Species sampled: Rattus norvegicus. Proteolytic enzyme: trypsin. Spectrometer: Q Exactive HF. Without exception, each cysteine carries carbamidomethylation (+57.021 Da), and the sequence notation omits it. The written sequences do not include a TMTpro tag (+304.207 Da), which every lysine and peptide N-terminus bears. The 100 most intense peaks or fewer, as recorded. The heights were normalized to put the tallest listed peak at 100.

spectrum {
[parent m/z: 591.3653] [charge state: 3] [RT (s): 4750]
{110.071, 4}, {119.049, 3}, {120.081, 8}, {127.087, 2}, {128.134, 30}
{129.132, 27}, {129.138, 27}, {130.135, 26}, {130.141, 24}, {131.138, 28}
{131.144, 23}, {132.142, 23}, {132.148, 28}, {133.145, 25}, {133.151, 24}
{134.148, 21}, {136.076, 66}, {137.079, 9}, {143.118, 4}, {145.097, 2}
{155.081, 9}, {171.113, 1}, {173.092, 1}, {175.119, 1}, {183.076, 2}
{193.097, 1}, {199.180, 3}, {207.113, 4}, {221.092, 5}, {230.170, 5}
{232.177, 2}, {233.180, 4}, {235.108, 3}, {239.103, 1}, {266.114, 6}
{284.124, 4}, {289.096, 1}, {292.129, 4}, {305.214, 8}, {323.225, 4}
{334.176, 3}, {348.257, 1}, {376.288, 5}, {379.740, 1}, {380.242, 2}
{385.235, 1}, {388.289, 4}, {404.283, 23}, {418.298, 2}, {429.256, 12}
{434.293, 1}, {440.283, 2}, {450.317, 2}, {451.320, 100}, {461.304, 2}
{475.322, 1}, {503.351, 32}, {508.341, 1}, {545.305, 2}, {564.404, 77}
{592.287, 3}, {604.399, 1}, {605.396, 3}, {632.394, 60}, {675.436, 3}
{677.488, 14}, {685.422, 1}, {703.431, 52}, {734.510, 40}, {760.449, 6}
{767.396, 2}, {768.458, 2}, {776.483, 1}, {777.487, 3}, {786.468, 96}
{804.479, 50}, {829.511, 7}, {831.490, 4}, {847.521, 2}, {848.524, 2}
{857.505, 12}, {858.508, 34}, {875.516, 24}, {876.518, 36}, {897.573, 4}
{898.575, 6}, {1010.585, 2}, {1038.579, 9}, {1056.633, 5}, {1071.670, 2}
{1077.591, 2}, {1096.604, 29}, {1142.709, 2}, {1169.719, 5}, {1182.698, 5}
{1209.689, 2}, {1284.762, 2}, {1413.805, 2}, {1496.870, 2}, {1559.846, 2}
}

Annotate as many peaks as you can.
  451.32 y1 +K
  564.40 y2 +I
  677.49 y3 +L
  734.51 y4 +G
  897.57 y5 +Y
  404.28 b1 +V
  503.35 b2 +V
  632.39 b3 +E
  703.43 b4 +A
  804.48 b5 +T
  875.52 b6 +A
  1038.58 b7 +Y
  434.29 y1-NH3
  685.42 b4-H2O
  786.47 b5-H2O
  857.51 b6-H2O
  1077.59 b8-H2O
  376.29 a1
  604.40 a3
  675.44 a4
  776.48 a5
  847.52 a6
  1010.59 a7
  143.12 int(GL-CO)
  145.10 int(AT-CO)
  155.08 int(AT-H2O)
  171.11 int(GL)
  173.09 int(AT)
  193.10 int(YG-CO)
  207.11 int(AY-CO)
  221.09 int(YG)
  235.11 int(AY)
  292.13 int(AYG)
  334.18 int(YGL)
  136.08 imm. Y
  305.21 intact tag
  128.13 tag reporter
  129.13 tag reporter
  129.14 tag reporter
  130.14 tag reporter
  130.14 tag reporter
  131.14 tag reporter
  131.14 tag reporter
  132.14 tag reporter
  132.15 tag reporter
  133.15 tag reporter
  133.15 tag reporter
  134.15 tag reporter
  137.08 imm. Y isotope

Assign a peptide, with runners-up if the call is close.
- VVEATAYGLIK	99%

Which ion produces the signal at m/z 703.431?
For m/z 703.431, the assignment is b4: the first 4 residues (VVEA), charge 1+.